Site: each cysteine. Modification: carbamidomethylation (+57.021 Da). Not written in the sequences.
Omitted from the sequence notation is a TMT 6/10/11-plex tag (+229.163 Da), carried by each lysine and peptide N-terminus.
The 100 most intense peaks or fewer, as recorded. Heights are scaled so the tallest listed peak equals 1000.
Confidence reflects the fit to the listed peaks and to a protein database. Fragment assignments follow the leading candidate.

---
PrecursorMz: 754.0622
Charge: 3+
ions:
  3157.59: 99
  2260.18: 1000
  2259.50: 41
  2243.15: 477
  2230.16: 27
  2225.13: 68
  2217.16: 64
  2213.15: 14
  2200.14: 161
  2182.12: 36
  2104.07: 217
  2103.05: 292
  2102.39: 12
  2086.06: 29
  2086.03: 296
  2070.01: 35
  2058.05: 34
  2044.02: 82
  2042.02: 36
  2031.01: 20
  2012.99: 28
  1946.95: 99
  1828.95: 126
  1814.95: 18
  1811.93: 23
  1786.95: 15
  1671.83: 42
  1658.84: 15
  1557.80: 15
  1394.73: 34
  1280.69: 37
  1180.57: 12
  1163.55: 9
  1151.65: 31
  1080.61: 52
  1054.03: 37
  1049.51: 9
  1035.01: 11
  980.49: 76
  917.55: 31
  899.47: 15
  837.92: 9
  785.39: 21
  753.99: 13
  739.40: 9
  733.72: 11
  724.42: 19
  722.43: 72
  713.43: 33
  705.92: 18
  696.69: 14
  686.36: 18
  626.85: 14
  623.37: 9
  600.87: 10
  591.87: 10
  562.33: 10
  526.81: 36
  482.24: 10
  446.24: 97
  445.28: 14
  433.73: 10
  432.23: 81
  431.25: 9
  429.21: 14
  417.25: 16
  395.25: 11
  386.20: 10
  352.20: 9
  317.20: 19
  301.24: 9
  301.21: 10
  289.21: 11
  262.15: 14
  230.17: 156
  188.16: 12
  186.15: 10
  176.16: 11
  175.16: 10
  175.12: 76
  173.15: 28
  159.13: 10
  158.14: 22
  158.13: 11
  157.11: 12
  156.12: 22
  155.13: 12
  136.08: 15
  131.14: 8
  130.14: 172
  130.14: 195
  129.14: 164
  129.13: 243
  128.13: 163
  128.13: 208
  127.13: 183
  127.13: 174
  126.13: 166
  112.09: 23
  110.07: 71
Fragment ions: 112.09 Imm-R-NH3, 126.13 reporter, 127.13 reporter, 127.13 reporter, 128.13 reporter, 128.13 reporter, 129.13 reporter, 129.14 reporter, 130.14 reporter, 130.14 reporter, 131.14 reporter, 136.08 Imm-Y, 157.11 y_1-H2O, 175.12 y_1, 230.17 whole tag, 262.15 y_2, 289.21 a_1, 317.20 b_1, 352.20 y_6++, 395.25 b_3++, 429.21 y_4-NH3, 432.23 b_2, 433.73 y_7++, 446.24 y_4, 482.24 y_8-NH3++, 686.36 y_6-NH3, 899.47 b_11-NH3++, 917.55 b_4, 980.49 y_8, 1080.61 b_5, 1151.65 b_6, 1163.55 y_10-NH3, 1180.57 y_10, 1280.69 b_7, 1394.73 b_8, 1557.80 b_9, 1658.84 b_10, 1786.95 a_11, 1811.93 y_13-NH3, 1814.95 b_11, 1828.95 y_13, 2086.06 b_14, 2260.18 precursor
Peptide call: SDKQYAENYTRPSSR 99%
PTMs: only the fixed ones; Mass error: -0.1 ppm; Intensity explained: 57%; Cleavages seen: 13 of 14; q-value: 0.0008; From protein: Leucine-rich repeat flightless-interacting protein 2 (LRRFIP2, Q9Y608); Location: 296-310; Organism: Homo sapiens; Observed mass: 2259.165 Da; Order not fixed by the main ion series: P12-S13

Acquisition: Taxonomy: Homo sapiens. Sample details: strain: iPSC line with NKX2-1 GFP and SFTPC tdTomato reporters; material: iPSC-derived alveolar epithelial type 2 cells; genotype: doxycycline-inducible KRAS G12D in AAVS1; extract: whole proteome; tmt mix: doxycycline vs vehicle. Enzyme: trypsin. Which instrument? Q Exactive HF-X. Multiply charged fragments may be listed at their singly charged m/z, since the data were charge-deconvoluted.